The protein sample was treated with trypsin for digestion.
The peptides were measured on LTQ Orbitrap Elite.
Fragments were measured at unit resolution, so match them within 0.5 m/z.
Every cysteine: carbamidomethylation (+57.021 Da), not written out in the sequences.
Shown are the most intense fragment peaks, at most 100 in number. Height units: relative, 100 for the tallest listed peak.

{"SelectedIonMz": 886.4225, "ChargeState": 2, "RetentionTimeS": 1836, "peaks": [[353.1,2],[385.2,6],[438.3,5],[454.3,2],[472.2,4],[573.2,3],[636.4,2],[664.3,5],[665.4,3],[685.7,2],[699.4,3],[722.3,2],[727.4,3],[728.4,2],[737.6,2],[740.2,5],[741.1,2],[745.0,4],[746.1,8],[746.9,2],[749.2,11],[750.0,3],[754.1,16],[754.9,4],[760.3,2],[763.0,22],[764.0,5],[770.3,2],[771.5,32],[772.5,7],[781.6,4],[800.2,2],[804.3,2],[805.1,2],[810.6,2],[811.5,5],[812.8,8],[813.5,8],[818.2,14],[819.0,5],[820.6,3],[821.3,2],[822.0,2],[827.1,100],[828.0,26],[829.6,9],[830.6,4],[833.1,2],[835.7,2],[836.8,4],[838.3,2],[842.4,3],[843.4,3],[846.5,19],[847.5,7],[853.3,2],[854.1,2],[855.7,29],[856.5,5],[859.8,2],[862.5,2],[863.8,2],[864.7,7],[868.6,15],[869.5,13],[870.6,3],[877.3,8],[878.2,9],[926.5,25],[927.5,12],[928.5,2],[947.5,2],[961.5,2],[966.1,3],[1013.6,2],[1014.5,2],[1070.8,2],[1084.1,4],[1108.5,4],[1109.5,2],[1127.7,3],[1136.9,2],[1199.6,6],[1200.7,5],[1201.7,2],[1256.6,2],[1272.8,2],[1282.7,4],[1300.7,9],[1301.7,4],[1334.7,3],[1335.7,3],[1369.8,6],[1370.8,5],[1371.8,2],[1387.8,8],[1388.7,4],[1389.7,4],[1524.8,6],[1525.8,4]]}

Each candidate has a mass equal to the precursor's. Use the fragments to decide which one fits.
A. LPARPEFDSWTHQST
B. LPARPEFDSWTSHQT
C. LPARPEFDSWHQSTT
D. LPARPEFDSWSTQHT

B

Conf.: almost certain, 99%
Interpreted peaks: 385.2 y3, 438.3 b4, 454.3 y4-H2O, 573.2 y5, 754.1 b13-H2O++, 763.0 b13++, 811.5 b7, 827.1 b14++, 846.5 y7, 847.5 y7 iso1, 926.5 b8, 927.5 b8 iso1, 1013.6 b9, 1108.5 y9, 1109.5 y9 iso1, 1199.6 b10, 1200.7 b10 iso1, 1282.7 b11-H2O, 1300.7 b11, 1301.7 b11 iso1, 1334.7 y11, 1369.8 b12-H2O, 1387.8 b12, 1388.7 b12 iso1, 1524.8 b13, 1525.8 b13 iso1